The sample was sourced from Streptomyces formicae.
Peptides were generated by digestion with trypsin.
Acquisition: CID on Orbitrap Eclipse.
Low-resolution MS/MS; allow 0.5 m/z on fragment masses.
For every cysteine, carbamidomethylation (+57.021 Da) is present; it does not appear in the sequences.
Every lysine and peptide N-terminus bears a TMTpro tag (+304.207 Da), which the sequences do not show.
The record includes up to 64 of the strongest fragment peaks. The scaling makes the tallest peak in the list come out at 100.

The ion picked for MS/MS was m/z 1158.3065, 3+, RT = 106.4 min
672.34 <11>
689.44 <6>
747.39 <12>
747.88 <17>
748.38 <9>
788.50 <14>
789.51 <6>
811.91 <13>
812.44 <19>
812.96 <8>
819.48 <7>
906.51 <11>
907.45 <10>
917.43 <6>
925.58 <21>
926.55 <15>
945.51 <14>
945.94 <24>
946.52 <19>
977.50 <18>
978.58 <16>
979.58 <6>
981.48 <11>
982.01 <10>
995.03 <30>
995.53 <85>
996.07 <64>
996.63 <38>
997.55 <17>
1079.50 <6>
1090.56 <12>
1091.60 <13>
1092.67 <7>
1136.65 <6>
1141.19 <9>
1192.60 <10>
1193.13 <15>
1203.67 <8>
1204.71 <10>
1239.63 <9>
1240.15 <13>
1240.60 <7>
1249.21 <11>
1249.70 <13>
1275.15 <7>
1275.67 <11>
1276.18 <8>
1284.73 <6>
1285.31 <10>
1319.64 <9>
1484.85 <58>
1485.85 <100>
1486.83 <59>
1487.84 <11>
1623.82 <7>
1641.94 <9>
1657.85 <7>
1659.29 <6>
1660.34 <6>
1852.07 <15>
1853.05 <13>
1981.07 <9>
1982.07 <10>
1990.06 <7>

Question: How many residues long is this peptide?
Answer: A total of 31 residues.

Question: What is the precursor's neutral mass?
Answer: Subtract 1.00728 from the m/z and multiply the result by 3: 3471.898 Da.

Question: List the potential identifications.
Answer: STPVVHAPTPSDEPLGVPALLIASFPLDTAR (confident, 99%)

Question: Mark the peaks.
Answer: {"995.53": "b17++", "1484.85": "y14", "945.94": "b16++", "925.58": "b6", "977.50": "y9", "747.88": "b12++", "926.55": "b6 13C", "788.50": "b5", "811.91": "b13++ or y16-H2O++", "1091.60": "y21++", "1090.56": "y10", "906.51": "y8", "672.34": "y6", "1192.60": "b21++", "1239.63": "y24++ or b22-H2O++", "1203.67": "y11", "819.48": "y7", "689.44": "b4", "789.51": "b5 13C", "1079.50": "b19++"}

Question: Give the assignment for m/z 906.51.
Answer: m/z 906.51, ion y8, the last 8 residues (SFPLDTAR), charge 1+.

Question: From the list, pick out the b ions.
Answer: b4, b5, b6, b12, b16, b17, b19 and b21.